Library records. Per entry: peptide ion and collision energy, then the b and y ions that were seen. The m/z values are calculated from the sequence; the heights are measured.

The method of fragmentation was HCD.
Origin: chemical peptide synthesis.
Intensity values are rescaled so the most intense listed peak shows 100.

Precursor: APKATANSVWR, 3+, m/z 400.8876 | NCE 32
(361.20, 100) "y2"
(547.30, 27) "y4"
(175.12, 23) "y1"
(460.27, 21) "y3"
(540.31, 10) "b6"
(469.28, 9) "b5"
(661.34, 8) "y5"
(169.10, 6) "b2"
(297.19, 6) "b3"
(368.23, 6) "b4"
(904.46, 5) "y8"
(230.64, 2) "y3++"
(235.14, 2) "b5++"
(371.20, 2) "b8++"
(516.78, 2) "y9++"
(732.38, 2) "y6"
(741.39, 2) "b8"
(833.43, 2) "y7"
(565.31, 1) "y10++"

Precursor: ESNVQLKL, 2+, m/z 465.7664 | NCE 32
(260.20, 100) "y2"
(373.28, 46) "y3"
(501.34, 46) "y4"
(132.10, 31) "y1"
(600.41, 24) "y5"
(714.45, 20) "y6"
(331.12, 12) "b3"
(801.48, 12) "y7"
(217.08, 9) "b2"
(430.19, 6) "b4"
(300.71, 2) "y5++"
(558.25, 2) "b5"
(799.43, 2) "b7"
(357.73, 1) "y6++"

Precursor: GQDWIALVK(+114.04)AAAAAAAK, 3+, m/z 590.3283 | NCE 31
(644.37, 100) "y8"
(443.76, 75) "y9++"
(573.34, 69) "y7"
(186.09, 54) "b2"
(493.29, 54) "y10++"
(886.51, 53) "y9"
(502.30, 49) "y6"
(585.35, 41) "y12++"
(792.45, 38) "y15++"
(549.84, 31) "y11++"
(301.11, 28) "b3"
(985.58, 28) "y10"
(641.90, 25) "y13++"
(431.26, 22) "y5"
(734.94, 17) "y14++"
(1169.70, 17) "y12"
(1098.66, 15) "y11"
(289.19, 12) "y3"
(360.22, 12) "y4"
(147.11, 10) "y1"
(218.15, 10) "y2"
(487.19, 9) "b4"
(671.31, 9) "b6"
(600.28, 8) "b5"
(784.40, 8) "b7"
(883.47, 7) "b8"
(563.31, 2) "b9++"
(1282.78, 2) "y13"
(598.82, 1) "b10++"

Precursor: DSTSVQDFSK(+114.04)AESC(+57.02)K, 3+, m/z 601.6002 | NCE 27
(750.34, 100) "y12++"
(594.26, 85) "y5"
(800.87, 74) "y13++"
(706.83, 73) "y11++"
(657.29, 63) "y10++"
(923.43, 50) "y7"
(394.18, 46) "y3"
(203.07, 45) "b2"
(1185.52, 44) "y9"
(523.22, 37) "y4"
(462.22, 33) "y7++"
(1070.49, 29) "y8"
(836.39, 28) "y6"
(418.70, 23) "y6++"
(535.75, 20) "y8++"
(307.14, 16) "y2"
(1313.58, 15) "y10"
(147.11, 13) "y1"

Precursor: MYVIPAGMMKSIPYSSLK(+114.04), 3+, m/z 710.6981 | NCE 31
(295.11, 100) "b2"
(261.16, 74) "y1"
(394.18, 69) "b3"
(812.42, 65) "y14++"
(808.42, 58) "y6"
(374.24, 26) "y2"
(868.96, 14) "y15++"
(461.27, 13) "y3"
(548.30, 13) "y4"
(711.37, 8) "y5"
(1623.82, 6) "y14"
(710.36, 5) "b13++"
(1136.63, 5) "y9"
(507.26, 4) "b4"
(918.49, 3) "y16++"
(921.50, 3) "y7"
(1008.54, 3) "y8"
(1267.67, 3) "y10"
(404.71, 2) "y6++"
(728.37, 2) "y12++"
(763.89, 2) "y13++"
(1455.73, 2) "y12"
(1526.77, 2) "y13"
(1000.02, 1) "y17++"

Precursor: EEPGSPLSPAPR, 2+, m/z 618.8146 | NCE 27
(489.77, 100) "y10++"
(737.43, 31) "y7"
(978.54, 15) "y10"
(527.29, 9) "y5"
(440.26, 8) "y4"
(369.22, 6) "y7++"
(259.09, 5) "b2"
(881.48, 5) "y9"
(412.73, 3) "y8++"
(824.46, 3) "y8"
(500.20, 2) "b5"
(640.38, 2) "y6"
(272.17, 1) "y2"

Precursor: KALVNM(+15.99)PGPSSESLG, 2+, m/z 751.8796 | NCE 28
(830.39, 100) "y9"
(673.37, 85) "b6"
(412.29, 56) "b4"
(827.44, 56) "b8"
(657.82, 52) "b13++"
(1011.53, 38) "b10"
(189.12, 37) "y2"
(1314.64, 28) "b13"
(1227.60, 27) "b12"
(676.31, 26) "y7"
(313.22, 25) "b3"
(276.16, 22) "y3"
(1098.56, 21) "b11"
(614.31, 20) "b12++"
(414.23, 18) "b8++"
(506.27, 17) "b10++"
(526.33, 13) "b5"
(733.34, 13) "y8"
(714.36, 11) "b14++"
(462.75, 9) "b9++"
(977.42, 9) "y10"
(200.14, 8) "b2"
(549.78, 7) "b11++"
(1091.47, 7) "y11"
(405.20, 6) "y4"
(924.50, 5) "b9"
(770.42, 4) "b7"
(1190.54, 4) "y12"

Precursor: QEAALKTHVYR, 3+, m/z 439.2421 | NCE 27
(529.81, 100) "y9++"
(458.77, 56) "y7++"
(338.18, 54) "y2"
(494.29, 52) "y8++"
(437.25, 47) "y3"
(402.23, 45) "y6++"
(675.36, 43) "y5"
(574.31, 32) "y4"
(287.66, 29) "y4++"
(594.33, 15) "y10++"
(803.45, 10) "y6"
(175.12, 9) "y1"
(258.11, 8) "b2"
(916.54, 2) "y7"
(329.15, 1) "b3"
(400.18, 1) "b4"
(571.30, 1) "b10++"

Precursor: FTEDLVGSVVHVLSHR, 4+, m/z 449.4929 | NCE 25
(545.81, 100) "y10++"
(606.28, 18) "b5"
(493.19, 12) "b4"
(374.71, 9) "y6++"
(424.25, 9) "y7++"
(517.30, 9) "y9++"
(595.34, 9) "y11++"
(748.42, 7) "y6"
(473.78, 6) "y8++"
(512.29, 6) "y4"
(611.36, 6) "y5"
(249.12, 3) "b2"
(364.21, 3) "y10+++"
(399.21, 3) "y3"
(175.12, 2) "y1"
(345.20, 2) "y9+++"
(847.49, 2) "y7"
(397.23, 1) "y11+++"

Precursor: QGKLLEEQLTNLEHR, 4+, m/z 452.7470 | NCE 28
(441.22, 100) "y3"
(668.35, 86) "y5"
(312.18, 82) "y2"
(385.20, 77) "y6++"
(441.74, 72) "y7++"
(769.40, 63) "y6"
(554.30, 59) "y4"
(175.12, 35) "y1"
(334.68, 25) "y5++"
(505.77, 25) "y8++"
(570.29, 23) "y9++"
(882.48, 19) "y7"
(277.66, 17) "y4++"
(634.82, 14) "y10++"
(798.44, 14) "b7"
(520.29, 12) "b9++"
(156.59, 10) "y2++"
(463.75, 10) "b8++"
(399.72, 9) "b7++"
(691.36, 7) "y11++"
(560.64, 6) "y14+++"
(747.90, 5) "y12++"
(926.49, 5) "b8"
(627.84, 4) "b11++"
(427.27, 3) "b4"
(540.35, 3) "b5"
(186.09, 2) "b2"
(221.11, 2) "y3++"
(314.18, 2) "b3"
(545.29, 2) "b14+++"
(840.46, 2) "y14++"
(1010.54, 2) "y8"
(294.83, 1) "y7+++"

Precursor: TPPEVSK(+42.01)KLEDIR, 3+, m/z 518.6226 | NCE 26
(678.38, 100) "y11++"
(288.20, 22) "y2"
(199.11, 12) "b2"
(629.85, 5) "y10++"
(565.33, 4) "y9++"
(633.83, 4) "b11++"
(645.36, 4) "y5"
(726.91, 4) "y12++"
(515.80, 2) "y8++"
(532.27, 2) "y4"
(175.12, 1) "y1"
(773.45, 1) "y6"
(1030.59, 1) "y8"